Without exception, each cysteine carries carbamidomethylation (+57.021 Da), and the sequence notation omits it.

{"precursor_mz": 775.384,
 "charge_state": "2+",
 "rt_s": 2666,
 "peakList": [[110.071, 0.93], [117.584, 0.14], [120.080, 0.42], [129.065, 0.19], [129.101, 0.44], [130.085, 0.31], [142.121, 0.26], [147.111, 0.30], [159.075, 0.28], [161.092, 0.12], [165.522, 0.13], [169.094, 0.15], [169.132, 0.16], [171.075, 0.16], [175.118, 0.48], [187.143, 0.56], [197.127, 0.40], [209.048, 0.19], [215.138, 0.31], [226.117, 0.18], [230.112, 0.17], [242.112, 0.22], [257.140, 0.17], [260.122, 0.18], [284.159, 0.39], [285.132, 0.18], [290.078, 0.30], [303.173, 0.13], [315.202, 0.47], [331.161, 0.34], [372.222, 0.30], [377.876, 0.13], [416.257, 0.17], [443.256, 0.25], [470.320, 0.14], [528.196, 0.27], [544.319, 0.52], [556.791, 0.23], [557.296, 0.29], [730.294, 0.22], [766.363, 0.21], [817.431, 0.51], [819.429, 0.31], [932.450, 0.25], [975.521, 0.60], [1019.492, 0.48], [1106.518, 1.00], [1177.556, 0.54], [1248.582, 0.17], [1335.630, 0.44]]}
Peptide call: ITSAASSDCLGALQR
Match confidence: 99%
Formula: C62H108N20O24S; Calculated mass: 1548.7566 Da; Explained intensity: 51%; Bonds covered: 11 of 14; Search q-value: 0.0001; Neutral mass: 1548.753 Da; Residues whose order the peaks leave open: I1-T2, C9-L10, G11-A12
Fragment annotation: 129.07 int. GA, 159.08 int. SA, 175.12 y1, 187.14 a2, 197.13 b2-H2O, 215.14 b2, 230.11 int. SAA, 242.11 int. TSA-H2O, 260.12 int. TSA, 284.16 b3-H2O, 303.17 y2, 331.16 int. TSAA, 416.26 y3, 544.32 y5, 766.36 p-H2O++, 817.43 y7, 932.45 y8, 1019.49 y9, 1106.52 y10, 1177.56 y11, 1248.58 y12, 1335.63 y13
Further peaks fit a co-eluting peptide: ECFHGVAFSAAGPAK [z=2] - 147.11 y1, 290.08 b2, 315.20 y3, 372.22 y4, 443.26 y5, 730.29 b6, 819.43 y9, 975.52 y11

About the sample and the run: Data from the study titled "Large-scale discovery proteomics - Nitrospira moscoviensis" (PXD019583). Source species: Nitrospira moscoviensis. Conditions of this sample: run type: fraction series; strain: M-1; genome: NZ_CP011801.1; material: cells; medium: NOB mineral salts medium with nitrite; setting: membrane bioreactor, steady state; extract: soluble protein fraction, high pH reversed-phase fractionated; fraction: high pH fraction 4. The proteins were cleaved with trypsin. Source instrument: Q Exactive.